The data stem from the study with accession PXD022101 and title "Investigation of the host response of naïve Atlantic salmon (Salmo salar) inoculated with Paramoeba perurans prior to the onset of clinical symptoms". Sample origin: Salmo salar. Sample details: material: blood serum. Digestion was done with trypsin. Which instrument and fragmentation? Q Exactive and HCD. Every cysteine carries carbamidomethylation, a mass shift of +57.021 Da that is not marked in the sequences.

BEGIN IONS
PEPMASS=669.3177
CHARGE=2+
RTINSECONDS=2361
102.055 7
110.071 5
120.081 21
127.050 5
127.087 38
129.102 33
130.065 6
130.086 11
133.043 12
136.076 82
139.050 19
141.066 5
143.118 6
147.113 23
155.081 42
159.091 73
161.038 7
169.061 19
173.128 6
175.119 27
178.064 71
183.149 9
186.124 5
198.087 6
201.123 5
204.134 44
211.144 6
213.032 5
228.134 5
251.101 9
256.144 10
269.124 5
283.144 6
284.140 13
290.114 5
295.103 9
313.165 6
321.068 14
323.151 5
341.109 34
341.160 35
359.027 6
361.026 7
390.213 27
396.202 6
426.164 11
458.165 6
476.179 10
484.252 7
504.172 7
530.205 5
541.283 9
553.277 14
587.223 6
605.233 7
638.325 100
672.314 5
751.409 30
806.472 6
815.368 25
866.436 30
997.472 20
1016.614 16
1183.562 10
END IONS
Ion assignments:
- y1, 175.119
- y4, 484.252
- y6, 638.325
- y7, 751.409
- y8, 866.436
- y9, 997.472
- y10, 1183.562
- b2, 155.081
- b3, 341.160
- b5, 587.223
- b3-H2O, 323.151
- a2, 127.087
- a3, 313.165
- PWMD internal, 530.205
- W immonium, 159.091
Proposed sequence: GPWMDLPGPPDR 0.99
Modified residues: none; Backbone bonds with an ion: 7 of 11; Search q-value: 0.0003